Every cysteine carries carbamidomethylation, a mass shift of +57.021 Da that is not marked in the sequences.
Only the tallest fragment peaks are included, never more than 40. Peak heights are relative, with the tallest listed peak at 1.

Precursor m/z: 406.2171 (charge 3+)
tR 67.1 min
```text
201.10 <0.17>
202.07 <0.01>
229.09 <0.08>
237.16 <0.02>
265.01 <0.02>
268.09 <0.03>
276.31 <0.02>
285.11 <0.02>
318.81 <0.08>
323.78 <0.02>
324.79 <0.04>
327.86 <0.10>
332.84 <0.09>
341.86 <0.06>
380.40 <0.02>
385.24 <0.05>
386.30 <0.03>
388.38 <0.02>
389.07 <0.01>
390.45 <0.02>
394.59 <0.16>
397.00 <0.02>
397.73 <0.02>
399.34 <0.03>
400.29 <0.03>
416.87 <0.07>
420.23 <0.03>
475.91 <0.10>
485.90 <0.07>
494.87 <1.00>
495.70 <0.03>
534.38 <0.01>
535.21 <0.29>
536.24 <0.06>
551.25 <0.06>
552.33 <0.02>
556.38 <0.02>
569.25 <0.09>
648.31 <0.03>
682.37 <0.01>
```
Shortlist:
- DLRPSLDCIK (very strong)
Monoisotopic mass: 1215.6282 Da; Precursor error: +1.1 ppm
Fragment assignments: 201.10 -> a2 | 229.09 -> b2 | 268.09 -> y4²⁺ | 285.11 -> b5²⁺ | 332.84 -> b6-H2O²⁺ | 341.86 -> b6²⁺ | 385.24 -> b3 | 399.34 -> b7²⁺ | 416.87 -> y7²⁺ | 420.23 -> y3 | 494.87 -> y8²⁺ | 535.21 -> y4 | 536.24 -> y4 13C | 569.25 -> b5 | 648.31 -> y5 | 682.37 -> b6

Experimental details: The sample comes from Magallana gigas. The sample: material: gill mitochondria; extract: phosphoprotein-enriched mitochondrial proteins. Proteolysis: trypsin. Frag. method: CID. Fragment masses are of low resolution, good to about 0.5 m/z.